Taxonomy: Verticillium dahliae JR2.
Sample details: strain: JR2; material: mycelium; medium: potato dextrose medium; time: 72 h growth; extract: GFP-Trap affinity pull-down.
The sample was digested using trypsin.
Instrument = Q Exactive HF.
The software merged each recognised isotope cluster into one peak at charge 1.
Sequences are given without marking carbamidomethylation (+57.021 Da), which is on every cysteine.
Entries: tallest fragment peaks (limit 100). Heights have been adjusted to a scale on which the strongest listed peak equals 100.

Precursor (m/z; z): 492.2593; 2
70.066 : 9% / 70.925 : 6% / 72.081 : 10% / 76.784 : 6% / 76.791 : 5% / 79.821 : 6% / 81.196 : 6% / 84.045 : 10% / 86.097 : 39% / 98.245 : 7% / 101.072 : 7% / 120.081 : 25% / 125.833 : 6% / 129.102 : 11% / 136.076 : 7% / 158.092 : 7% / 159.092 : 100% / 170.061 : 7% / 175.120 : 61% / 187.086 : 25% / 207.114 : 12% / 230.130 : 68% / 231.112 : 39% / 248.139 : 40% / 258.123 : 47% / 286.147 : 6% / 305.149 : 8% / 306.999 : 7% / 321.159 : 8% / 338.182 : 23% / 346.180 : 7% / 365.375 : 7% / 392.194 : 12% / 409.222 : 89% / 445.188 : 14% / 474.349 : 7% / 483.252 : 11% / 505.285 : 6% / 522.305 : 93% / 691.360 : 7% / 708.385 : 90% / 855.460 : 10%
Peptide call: QFWLAYR [very strong]
Modified residues: none | Chemical formula: C49H66N12O10 | Monoisotopic mass: 982.5025 Da | Mass error: +1.6 ppm | Residues the ladder does not order: none
Peak assignments:
159.092: immonium W
522.305: y4
708.385: y5
409.222: y3
175.120: y1
258.123: b2-H2O
248.139: a2
86.097: immonium L/I
120.081: immonium F
338.182: y2
445.188: b3-NH3
392.194: y3-NH3
483.252: prec-H2O++
855.460: y6
84.045: immonium Q-NH3
321.159: y2-NH3
158.092: y1-NH3
101.072: a1
691.360: y5-NH3
346.180: y5-NH3++
136.076: immonium Y